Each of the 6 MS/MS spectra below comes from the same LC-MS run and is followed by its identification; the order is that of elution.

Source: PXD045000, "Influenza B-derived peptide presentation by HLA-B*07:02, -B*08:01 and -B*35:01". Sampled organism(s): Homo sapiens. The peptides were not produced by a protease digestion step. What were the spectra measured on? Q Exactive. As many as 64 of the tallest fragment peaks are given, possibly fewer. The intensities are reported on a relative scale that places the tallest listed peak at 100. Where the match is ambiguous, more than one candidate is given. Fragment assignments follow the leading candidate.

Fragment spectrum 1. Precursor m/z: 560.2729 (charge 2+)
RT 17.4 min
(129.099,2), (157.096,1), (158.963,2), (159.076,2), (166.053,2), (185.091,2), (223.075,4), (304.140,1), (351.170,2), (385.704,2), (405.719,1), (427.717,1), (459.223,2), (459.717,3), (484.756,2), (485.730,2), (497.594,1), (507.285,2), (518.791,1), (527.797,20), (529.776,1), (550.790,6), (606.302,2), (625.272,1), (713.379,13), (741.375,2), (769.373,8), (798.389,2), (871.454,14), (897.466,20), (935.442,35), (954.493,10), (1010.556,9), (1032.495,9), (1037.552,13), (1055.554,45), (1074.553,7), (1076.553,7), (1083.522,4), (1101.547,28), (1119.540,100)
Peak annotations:
- 157.096: a2
- 159.076: y2-CH4SO
- 166.053: y1
- 185.091: b2
- 223.075: y2
- 304.140: b3-H2O
- 351.170: y3
- 459.717: y7-NH3^2
- 606.302: b5
- 625.272: y5-NH3
- 741.375: a6
- 769.373: b6
- 798.389: y6
- 871.454: y7-CH4SO
- 897.466: b7
- 935.442: y7
- 954.493: b8
- 1032.495: y8
Proposed peptide: SPHRQYKGM(ox) 99%
Protein match: Solute carrier family 25 member 32 (SLC25A32, Q9H2D1)

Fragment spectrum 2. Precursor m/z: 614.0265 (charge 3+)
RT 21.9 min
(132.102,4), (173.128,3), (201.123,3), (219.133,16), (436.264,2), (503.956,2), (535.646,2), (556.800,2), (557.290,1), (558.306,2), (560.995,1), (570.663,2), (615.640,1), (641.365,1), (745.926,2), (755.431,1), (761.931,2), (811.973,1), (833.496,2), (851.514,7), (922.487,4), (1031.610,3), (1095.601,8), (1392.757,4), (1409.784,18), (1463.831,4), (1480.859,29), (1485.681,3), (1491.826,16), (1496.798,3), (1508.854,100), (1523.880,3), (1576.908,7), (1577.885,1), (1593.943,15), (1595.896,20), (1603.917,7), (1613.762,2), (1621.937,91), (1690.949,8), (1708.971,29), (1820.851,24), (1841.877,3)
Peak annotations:
- 132.102: y1
- 201.123: y2-H2O
- 219.133: y2
- 436.264: b4-NH3
- 641.365: b11^2
- 745.926: b13-H2O^2
- 1392.757: b12-NH3
- 1409.784: b12
- 1480.859: a13
- 1491.826: b13-NH3
- 1508.854: b13
- 1593.943: a14
- 1603.917: b14-H2O
- 1621.937: b14
- 1690.949: b15-H2O
- 1708.971: b15
Proposed peptide: APRKGKEKKEEQVISL 90%
Protein match: Small ribosomal subunit protein uS11 (RPS14, P62263)

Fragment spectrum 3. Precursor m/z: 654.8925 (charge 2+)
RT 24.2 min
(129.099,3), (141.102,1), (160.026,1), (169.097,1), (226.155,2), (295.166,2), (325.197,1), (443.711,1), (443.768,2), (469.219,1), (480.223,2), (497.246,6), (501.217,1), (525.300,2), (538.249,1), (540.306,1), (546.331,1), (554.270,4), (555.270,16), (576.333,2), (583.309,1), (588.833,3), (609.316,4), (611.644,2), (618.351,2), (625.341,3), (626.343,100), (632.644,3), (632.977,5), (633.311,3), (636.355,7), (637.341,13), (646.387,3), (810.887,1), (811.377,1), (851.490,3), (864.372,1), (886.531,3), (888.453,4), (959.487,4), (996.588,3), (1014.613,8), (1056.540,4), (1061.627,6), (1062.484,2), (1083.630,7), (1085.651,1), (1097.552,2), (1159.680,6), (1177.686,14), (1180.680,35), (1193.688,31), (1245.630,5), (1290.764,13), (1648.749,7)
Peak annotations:
- 226.155: b2
- 295.166: y2
- 443.768: b8^2
- 646.387: prec-NH3^2
- 886.531: b8
- 996.588: y8
- 1014.613: b9
- 1083.630: y9
- 1159.680: b10-H2O
- 1177.686: b10
- 1180.680: y10
Proposed peptide: KPSAKRAFKYI 99%
Protein match: Cleavage stimulation factor subunit 1 (CSTF1, Q05048)

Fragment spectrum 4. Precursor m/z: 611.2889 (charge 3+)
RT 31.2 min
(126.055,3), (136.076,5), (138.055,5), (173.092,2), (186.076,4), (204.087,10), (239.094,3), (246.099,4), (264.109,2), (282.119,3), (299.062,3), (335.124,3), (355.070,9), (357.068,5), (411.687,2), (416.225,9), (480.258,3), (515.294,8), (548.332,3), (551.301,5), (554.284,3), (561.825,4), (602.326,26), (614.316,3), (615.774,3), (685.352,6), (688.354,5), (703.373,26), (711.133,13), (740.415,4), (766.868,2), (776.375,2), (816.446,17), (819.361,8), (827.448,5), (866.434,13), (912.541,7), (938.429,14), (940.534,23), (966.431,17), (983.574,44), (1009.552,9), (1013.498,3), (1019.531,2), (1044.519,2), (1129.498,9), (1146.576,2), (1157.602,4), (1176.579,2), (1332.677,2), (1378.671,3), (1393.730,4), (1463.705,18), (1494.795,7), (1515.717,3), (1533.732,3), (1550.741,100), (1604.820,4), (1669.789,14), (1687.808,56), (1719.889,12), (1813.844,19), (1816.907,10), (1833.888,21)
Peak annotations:
- 136.076: immonium Y
- 173.092: y2
- 264.109: b3-H2O
- 282.119: b3
- 416.225: y4
- 515.294: y5
- 602.326: y6
- 615.774: b10^2
- 685.352: y7-H2O
- 703.373: y7
- 766.868: y13-H2O^2
- 819.361: b7
- 866.434: y8
- 938.429: a8
- 966.431: b8
- 1013.498: y9
- 1129.498: b9
- 1176.579: y10
- 1332.677: y11
- 1463.705: y12
- 1533.732: y13-NH3
- 1550.741: y13
- 1669.789: y14-H2O
- 1687.808: y14
Proposed peptide: GSHSMRYFYTSVSRPG 99%
Protein match: HLA class I histocompatibility antigen, B alpha chain (HLA-B, P01889)

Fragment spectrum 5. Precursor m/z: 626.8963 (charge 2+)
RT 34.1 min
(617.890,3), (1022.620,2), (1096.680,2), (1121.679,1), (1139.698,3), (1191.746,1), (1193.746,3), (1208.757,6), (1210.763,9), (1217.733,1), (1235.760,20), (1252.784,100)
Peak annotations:
- 617.890: prec-H2O^2
- 1022.620: b8
- 1096.680: y9
- 1121.679: b9
- 1252.784: prec
Proposed peptide: RPRRTILEVL 90%
Protein match: NADPH-dependent diflavin oxidoreductase 1 (NDOR1, Q9UHB4)

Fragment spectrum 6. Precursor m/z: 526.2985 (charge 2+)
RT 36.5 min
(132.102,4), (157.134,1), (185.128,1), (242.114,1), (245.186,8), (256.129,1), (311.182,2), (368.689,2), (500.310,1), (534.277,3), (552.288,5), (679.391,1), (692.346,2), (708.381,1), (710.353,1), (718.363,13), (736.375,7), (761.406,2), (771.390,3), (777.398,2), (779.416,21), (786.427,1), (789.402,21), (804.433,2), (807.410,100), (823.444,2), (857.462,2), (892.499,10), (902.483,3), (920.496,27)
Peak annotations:
- 132.102: y1
- 157.134: int. AL-CO
- 185.128: int. AL
- 242.114: int. PGS
- 245.186: y2
- 256.129: int. PSA
- 311.182: b3
- 368.689: b8^2
- 500.310: y5
- 534.277: b6-H2O
- 552.288: b6
- 708.381: a8
- 718.363: b8-H2O
- 736.375: b8
- 779.416: a9
- 789.402: b9-H2O
- 807.410: b9
- 892.499: a10
- 902.483: b10-H2O
- 920.496: b10
Proposed peptide: GPRPGSPSALL 99%
Protein match: RNA pseudouridylate synthase domain-containing protein 1 (RPUSD1, Q9UJJ7)